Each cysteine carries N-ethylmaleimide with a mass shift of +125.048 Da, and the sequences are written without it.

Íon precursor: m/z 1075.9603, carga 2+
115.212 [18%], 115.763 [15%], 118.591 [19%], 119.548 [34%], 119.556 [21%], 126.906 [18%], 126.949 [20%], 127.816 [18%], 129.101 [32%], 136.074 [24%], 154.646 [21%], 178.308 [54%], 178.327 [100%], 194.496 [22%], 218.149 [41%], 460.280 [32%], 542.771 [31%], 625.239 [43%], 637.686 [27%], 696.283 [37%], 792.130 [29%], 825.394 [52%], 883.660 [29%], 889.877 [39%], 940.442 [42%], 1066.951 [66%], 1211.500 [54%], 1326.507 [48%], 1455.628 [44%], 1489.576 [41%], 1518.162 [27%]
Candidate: (+42.01)-MQADHADTDAIDYSDLEAK
Confidence: very likely
Molecular formula: C89H135N23O37S; Theoretical neutral mass: 2149.9110 Da; Intensity explained: 54%; Cleavages seen: 8 of 18; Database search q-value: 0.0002; Order taken from the database: M1-A3, D4-H5, D7-I11, S14-D15, L16-E17, A18-K19
Fragment assignments:
129.101: y1-H2O
136.074: Y immonium
218.149: y2
460.280: y4
625.239: b5
696.283: b6
825.394: y7
889.877: y16++
940.442: y8
1066.951: prec-H2O++
1211.500: b11
1326.507: b12
1455.628: y13
1489.576: b13

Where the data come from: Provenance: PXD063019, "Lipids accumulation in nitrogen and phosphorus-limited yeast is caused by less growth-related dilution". The study's record names Yarrowia lipolytica and Rhodotorula toruloides. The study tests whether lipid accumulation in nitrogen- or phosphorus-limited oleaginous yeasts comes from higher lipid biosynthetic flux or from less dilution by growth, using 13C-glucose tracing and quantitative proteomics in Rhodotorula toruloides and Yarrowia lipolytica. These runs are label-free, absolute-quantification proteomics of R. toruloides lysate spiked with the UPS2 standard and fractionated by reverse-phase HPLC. Sample details: strain: IFO0880; material: cells; method: label-free data-dependent acquisition, Orbitrap Fusion Lumos. The protein sample was treated with trypsin for digestion. The experiment used HCD for fragmentation.